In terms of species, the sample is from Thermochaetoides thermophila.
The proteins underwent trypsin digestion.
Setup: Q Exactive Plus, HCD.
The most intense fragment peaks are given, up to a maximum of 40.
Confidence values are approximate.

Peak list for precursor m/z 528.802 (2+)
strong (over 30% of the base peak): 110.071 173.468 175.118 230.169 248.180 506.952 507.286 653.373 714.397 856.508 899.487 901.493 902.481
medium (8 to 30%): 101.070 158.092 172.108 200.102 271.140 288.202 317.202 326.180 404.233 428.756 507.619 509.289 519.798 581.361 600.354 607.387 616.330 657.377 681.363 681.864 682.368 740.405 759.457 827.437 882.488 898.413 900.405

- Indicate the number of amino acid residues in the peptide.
  It contains 9 residues.

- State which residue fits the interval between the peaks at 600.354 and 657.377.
  The gap amounts to 57.023; the matching residue is glycine (G) at residue mass 57.021.

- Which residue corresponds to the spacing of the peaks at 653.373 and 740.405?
  The interval measures 87.032 and matches serine (S), residue mass 87.032.

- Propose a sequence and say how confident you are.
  {"[TMT6plex]-SSPVGGPAR": "near certain, 99%"}

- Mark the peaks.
  y1-17 at 158.092, y1 at 175.118, cleaved tag at 230.169, b1 at 317.202, y3-17 at 326.180, b2 at 404.233, precursor-18^2+ at 519.798, b4 at 600.354, y7 at 653.373, b5 at 657.377, b6 at 714.397, y8 at 740.405, b8 at 882.488

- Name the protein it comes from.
  G-protein coupled receptors family 2 profile 2 domain-containing protein (CTHT_0056220, G0SC76, Chaetomium thermophilum), residues 435 to 443.

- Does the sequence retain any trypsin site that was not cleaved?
  It has none.